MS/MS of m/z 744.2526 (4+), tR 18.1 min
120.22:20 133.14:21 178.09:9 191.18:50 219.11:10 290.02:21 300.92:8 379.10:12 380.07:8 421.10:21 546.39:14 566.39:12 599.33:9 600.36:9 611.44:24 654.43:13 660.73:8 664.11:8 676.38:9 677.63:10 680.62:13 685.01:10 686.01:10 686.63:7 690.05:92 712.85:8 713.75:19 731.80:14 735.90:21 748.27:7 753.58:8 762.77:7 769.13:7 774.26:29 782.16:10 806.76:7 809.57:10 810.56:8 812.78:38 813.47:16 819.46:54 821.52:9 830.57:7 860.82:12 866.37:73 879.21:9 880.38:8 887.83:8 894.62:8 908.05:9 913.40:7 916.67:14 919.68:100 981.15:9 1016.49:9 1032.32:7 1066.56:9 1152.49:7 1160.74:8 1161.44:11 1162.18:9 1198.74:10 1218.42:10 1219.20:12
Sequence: AFC(+57.02)C(+57.02)DEC(+57.02)AEGHPDHAGC(+57.02)DHAGC(+57.02)SC(+57.02)HG
Reliability: confident, 99%
Mods: carbamidomethylation on C3, carbamidomethylation on C4, carbamidomethylation on C7, carbamidomethylation on C17, carbamidomethylation on C22 and carbamidomethylation on C24
Molecular formula: C113H160N40O44S6
Calculated mass: 2972.9836 Da
Precursor mass error: -0.8 ppm
Intensity explained: 45%
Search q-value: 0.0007
Protein: Metallothionein (BK022_24655, A0A1S1P269)
Residues: 32-57
Residues whose order the peaks leave open: A1-F2, D5-C7, P12-G16, C17-H19, A20-G26
Matched peaks: 919.68 y24(3+) | 866.37 y23(3+) | 819.46 y15(2+) | 191.18 a2 | 812.78 y22(3+) | 611.44 y17(3+) | 120.22 imm. F | 916.67 y17(2+) | 654.43 y18(3+) or b5 | 379.10 b3 | 1218.42 y22(2+) | 219.11 b2 | 981.15 y18(2+) | 908.05 b16(2+) | 1016.49 y19(2+) | 887.83 y16(2+) | 806.76 y22-18(3+) | 913.40 y24-18(3+) | 748.27 y7

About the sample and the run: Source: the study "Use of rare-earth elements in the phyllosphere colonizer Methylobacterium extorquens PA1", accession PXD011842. The origin of the sample is Methylorubrum extorquens PA1. The sample: strain: PA1; material: bacterial cells; setting: in planta (Arabidopsis thaliana phyllosphere). The protease used was trypsin. Peptides were fragmented with HCD and the spectra were recorded on Orbitrap Fusion. Fragment m/z values are accurate only to about 0.5.